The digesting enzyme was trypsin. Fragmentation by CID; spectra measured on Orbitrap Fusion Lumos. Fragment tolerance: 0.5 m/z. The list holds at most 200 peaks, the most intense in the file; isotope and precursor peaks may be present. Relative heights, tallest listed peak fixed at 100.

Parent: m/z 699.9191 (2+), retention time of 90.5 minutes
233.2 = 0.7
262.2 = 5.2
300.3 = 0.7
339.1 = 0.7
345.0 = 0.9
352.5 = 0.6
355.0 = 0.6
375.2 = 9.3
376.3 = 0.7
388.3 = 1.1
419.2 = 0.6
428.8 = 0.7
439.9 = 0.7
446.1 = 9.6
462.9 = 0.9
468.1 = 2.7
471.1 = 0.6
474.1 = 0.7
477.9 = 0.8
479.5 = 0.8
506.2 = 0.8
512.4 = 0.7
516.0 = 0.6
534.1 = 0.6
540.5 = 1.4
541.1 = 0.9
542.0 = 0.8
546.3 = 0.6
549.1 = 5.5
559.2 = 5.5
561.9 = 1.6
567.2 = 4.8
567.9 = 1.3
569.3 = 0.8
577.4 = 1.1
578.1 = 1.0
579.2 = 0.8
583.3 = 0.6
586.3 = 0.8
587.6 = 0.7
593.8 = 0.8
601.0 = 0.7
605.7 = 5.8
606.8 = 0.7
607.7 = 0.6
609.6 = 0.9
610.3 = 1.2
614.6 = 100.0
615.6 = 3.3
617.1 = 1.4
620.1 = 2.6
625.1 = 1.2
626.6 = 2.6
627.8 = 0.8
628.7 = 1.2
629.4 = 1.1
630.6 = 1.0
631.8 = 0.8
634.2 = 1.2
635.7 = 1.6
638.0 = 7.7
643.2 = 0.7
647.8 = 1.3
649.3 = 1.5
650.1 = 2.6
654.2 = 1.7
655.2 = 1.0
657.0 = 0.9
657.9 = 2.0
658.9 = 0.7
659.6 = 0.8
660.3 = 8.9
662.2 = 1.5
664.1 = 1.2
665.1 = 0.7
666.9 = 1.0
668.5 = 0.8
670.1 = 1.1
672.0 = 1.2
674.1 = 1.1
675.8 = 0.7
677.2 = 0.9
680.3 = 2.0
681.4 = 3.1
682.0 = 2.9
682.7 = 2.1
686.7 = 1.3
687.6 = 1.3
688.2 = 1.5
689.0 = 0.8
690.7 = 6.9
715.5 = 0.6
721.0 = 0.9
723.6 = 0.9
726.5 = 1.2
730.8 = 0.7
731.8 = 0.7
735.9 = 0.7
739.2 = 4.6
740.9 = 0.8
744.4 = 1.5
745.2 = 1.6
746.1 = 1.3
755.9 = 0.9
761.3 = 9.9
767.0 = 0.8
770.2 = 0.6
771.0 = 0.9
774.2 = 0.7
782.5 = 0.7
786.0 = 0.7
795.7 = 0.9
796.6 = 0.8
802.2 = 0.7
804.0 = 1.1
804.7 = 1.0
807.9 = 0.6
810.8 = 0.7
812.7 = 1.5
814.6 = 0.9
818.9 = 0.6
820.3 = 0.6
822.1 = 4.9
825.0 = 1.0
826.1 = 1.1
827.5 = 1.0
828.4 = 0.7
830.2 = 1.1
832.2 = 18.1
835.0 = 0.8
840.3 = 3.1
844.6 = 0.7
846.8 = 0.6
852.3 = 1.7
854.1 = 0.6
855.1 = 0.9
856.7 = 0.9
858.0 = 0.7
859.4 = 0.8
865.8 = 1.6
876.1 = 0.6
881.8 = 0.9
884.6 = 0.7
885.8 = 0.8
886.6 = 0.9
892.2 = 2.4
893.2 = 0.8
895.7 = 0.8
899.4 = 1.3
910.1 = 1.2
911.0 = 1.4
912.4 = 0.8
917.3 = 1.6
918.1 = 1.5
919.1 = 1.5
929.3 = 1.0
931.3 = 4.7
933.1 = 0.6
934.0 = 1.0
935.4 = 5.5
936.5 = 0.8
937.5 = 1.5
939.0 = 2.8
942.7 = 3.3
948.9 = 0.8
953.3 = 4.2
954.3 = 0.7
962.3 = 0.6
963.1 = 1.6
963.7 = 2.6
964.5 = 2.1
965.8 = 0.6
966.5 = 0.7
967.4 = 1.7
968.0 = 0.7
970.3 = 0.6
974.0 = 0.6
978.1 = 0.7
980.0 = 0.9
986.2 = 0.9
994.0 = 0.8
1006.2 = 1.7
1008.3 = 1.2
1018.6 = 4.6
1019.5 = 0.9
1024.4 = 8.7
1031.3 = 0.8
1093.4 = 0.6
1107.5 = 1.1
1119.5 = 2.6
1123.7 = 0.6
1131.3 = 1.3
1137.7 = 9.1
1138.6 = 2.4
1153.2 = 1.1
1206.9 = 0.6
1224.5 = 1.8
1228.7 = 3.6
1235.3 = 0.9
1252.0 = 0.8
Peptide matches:
1. GIPLSVATTIAISR: 0.99
Modifications: none; Precursor mass error: -0.4 ppm; Explained intensity: 57%; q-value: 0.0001; Neutral mass: 1397.824 Da; Order not shown by the fragments: G1-I2, P3-L4, S13-R14
Ions assigned: 262.2 y2 | 375.2 y3 | 376.3 y3 iso1 | 446.1 y4 | 468.1 b5 | 549.1 b6-H2O | 559.2 y5 | 567.2 b6 | 614.6 y12²⁺ | 620.1 b7-H2O | 638.0 b7 | 660.3 y6 | 690.7 parent-H2O²⁺ | 739.2 b8 | 761.3 y7 | 832.2 y8 | 840.3 b9 | 931.3 y9 | 935.4 b10-H2O | 936.5 b10-H2O iso1 | 953.3 b10 | 954.3 b10 iso1 | 1018.6 y10 | 1019.5 y10 iso1 | 1024.4 b11 | 1119.5 b12-H2O | 1137.7 b12 | 1138.6 b12 iso1 | 1228.7 y12